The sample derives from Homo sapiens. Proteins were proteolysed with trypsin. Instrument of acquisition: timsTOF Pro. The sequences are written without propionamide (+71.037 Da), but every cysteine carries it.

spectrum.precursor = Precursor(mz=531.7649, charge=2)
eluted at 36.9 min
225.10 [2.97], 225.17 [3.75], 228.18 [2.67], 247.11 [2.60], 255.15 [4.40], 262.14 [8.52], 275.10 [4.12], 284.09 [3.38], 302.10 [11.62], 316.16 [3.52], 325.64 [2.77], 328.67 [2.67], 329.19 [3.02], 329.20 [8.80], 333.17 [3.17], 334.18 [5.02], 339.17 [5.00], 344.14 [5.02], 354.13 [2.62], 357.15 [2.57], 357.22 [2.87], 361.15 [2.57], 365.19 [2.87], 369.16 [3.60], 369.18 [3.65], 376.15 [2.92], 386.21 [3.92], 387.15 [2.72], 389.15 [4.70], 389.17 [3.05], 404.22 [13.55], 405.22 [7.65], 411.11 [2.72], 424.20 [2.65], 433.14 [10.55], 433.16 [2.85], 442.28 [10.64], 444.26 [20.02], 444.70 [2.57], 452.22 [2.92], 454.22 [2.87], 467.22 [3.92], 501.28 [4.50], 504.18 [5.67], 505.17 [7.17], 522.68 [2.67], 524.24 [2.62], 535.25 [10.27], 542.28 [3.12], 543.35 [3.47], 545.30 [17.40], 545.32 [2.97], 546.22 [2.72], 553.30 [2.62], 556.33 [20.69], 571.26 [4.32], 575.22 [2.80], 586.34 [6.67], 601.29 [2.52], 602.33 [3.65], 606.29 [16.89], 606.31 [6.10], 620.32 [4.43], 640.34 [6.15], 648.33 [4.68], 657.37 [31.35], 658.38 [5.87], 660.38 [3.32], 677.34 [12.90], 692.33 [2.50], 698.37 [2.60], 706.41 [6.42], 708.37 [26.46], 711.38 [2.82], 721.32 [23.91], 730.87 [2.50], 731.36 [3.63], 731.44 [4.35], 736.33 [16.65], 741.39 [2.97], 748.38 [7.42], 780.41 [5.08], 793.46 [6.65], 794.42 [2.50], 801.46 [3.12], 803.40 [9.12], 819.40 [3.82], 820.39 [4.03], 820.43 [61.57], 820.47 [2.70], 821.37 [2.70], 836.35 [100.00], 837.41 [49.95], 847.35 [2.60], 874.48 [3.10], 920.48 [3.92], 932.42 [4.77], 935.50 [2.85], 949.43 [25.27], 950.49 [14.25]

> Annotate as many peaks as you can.
y2 262.14 | y3 333.17 | y4 404.22 | y5 535.25 | y6 606.29 | y7 721.32 | y8 836.35 | y9 949.43 | y4-18 386.21 | internal DDA 302.10 | internal LDD 344.14 | internal DDAM 433.14

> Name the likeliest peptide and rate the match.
{"LLDDAMAADK": 0.99}

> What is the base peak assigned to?
What appears at m/z 836.35 is y8, namely the last 8 residues (DDAMAADK), charge 1+.

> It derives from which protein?
Glyoxalase domain-containing protein 4 (GLOD4, Q9HC38), residues 289 to 298.